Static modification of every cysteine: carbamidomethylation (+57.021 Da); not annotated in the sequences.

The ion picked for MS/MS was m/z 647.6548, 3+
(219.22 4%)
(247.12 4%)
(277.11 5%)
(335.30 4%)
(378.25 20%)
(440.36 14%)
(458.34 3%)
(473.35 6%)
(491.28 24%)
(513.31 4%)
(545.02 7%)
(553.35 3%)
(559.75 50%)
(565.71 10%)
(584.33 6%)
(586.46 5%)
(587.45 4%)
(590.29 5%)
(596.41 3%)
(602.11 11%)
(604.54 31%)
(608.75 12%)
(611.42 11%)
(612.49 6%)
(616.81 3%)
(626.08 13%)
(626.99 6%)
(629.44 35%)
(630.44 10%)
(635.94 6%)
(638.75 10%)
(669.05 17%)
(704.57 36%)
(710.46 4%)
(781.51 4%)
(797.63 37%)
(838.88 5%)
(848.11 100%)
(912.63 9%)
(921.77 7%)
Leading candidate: VFTWAQYDRIAEEQGK 99%
Formula: C88H129N23O27; Calculated monoisotopic mass: 1939.9428 Da; Error: -0.1 ppm; Backbone bonds with an ion: 8 of 15; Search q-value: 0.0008; Source protein: Isocitrate dehydrogenase [NADP] (icd, P39126); Protein positions: 248-263; Precursor neutral mass: 1939.943 Da; Stretches of unproven order: Y7-R9, I10-A11, E12-K16
Identified fragments:
219.22 a2
247.12 b2
565.71 y14+++
584.33 b9++
590.29 y5
604.54 y10++
608.75 y15-H2O+++
669.05 y11++
704.57 y12++
797.63 y13++
848.11 y14++
912.63 y15-H2O++ or y8-H2O
921.77 y15++

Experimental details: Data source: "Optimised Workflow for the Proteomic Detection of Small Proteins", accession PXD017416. Material from Bacillus subtilis subsp. subtilis str. 168 was analysed. Recorded for this sample: strain: 168 trp+; material: cells; extract: Lys-C digest; method: LTQ Orbitrap Elite, CID. The technique used to fragment the peptides was CID. MS2 resolution: low (0.5 m/z tolerance).